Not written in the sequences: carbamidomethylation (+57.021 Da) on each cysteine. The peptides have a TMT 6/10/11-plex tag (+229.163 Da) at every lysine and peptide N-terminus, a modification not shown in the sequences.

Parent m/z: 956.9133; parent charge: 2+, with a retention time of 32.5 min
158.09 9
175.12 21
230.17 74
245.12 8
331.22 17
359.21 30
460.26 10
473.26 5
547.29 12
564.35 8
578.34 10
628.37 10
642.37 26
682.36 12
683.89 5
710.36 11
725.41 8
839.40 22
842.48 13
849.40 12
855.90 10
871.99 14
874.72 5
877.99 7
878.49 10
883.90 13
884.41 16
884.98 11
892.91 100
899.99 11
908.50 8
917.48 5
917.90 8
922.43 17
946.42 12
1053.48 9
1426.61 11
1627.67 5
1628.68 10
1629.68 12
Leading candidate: ETSYEM(+15.99)MM(+15.99)QCVSR
Confidence in the match: 35%
Competing matches: ETSYEMM(+15.99)M(+15.99)QCVSR (confidence 35%); ETSYEM(+15.99)M(+15.99)MQCVSR (confidence 30%)
Same sequence; the site is what is uncertain.
Measured neutral mass: 1911.812 Da
Assignments (top candidate): 230.17 -> cleaved tag, 359.21 -> b1, 839.40 -> b5, 175.12 -> y1, 331.22 -> a1, 547.29 -> b3, 682.36 -> a4, 710.36 -> b4, 460.26 -> b2, 1053.48 -> b7-CH4SO, 158.09 -> y1-NH3, 245.12 -> y2-NH3

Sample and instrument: Source species: Mus musculus. Sample conditions: strain: C57BL/6 background; material: tibialis anterior muscle; health: mixed: healthy and Duchenne muscular dystrophy models; multiplexed genotypes: wild type, mdx, mdx52 (3 mice each); fraction: IEF fraction 45. The digesting enzyme was trypsin. Fragmentation by HCD; spectra measured on Q Exactive.